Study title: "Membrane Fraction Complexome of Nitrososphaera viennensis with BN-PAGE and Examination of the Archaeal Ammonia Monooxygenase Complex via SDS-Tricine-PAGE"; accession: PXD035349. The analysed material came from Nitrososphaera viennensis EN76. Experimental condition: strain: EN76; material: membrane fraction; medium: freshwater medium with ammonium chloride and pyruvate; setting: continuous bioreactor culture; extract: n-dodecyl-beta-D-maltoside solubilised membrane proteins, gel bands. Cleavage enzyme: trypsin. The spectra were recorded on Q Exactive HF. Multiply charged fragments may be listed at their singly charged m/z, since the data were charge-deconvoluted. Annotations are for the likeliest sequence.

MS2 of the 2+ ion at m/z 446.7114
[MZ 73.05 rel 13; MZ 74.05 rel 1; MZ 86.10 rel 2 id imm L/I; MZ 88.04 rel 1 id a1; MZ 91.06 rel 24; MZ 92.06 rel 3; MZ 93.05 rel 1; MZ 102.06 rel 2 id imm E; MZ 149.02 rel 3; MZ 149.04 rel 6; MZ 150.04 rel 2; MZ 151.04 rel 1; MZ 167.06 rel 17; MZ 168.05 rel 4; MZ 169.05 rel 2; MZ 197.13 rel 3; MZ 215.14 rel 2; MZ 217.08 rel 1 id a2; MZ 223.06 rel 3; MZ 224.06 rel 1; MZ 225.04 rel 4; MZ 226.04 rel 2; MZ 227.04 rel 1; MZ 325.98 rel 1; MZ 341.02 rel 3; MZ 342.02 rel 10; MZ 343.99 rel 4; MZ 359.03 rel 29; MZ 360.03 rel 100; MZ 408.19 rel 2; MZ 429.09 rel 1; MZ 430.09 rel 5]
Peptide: DENM[Oxidation]VLR
Match probability: 60%
Observed mass: 891.408 Da